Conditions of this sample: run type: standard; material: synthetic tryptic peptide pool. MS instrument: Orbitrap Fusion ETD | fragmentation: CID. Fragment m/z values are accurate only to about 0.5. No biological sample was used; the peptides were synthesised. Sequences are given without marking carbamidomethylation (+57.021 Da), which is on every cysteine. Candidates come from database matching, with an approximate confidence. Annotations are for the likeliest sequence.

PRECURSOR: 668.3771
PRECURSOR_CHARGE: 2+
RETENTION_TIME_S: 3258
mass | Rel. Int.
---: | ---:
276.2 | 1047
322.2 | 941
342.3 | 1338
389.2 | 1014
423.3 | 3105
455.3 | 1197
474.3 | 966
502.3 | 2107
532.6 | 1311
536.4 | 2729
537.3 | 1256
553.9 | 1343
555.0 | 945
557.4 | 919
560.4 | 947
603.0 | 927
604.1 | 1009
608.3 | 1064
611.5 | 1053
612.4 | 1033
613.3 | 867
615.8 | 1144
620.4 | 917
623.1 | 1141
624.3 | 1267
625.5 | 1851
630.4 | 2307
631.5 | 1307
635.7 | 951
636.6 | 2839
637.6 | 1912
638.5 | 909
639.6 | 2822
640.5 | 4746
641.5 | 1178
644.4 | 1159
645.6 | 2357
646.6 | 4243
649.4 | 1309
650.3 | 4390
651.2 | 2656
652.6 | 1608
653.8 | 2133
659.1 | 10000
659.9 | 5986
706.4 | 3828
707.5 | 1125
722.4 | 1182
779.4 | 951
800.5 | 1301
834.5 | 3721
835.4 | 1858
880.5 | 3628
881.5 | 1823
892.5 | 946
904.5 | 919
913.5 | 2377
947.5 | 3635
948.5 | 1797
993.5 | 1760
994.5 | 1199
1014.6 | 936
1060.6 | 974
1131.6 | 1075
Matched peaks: b3 = 276.2, y2 = 322.2, b4 = 389.2, y3 = 423.3, a5 or y8 2+ = 474.3, b5 = 502.3, y4 = 536.4, y4 isotope = 537.3, b6 = 630.4, y5 = 649.4, prec-H2O 2+ = 659.1, y6 = 706.4, y6 isotope = 707.5, b8 = 800.5, y7 = 834.5, y7 isotope = 835.4, b9 = 913.5, y8 = 947.5, y8 isotope = 948.5, b10 = 1014.6, y9 = 1060.6, y10 = 1131.6
Suggested sequence: GM[Oxidation]ALLQGLLTFR, 99%
Mods: oxidation on M2; Monoisotopic mass: 1334.7380 Da; Precursor error: +1.2 ppm; Backbone bonds with an ion: 9 of 11; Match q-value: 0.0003; Observed mass: 1334.740 Da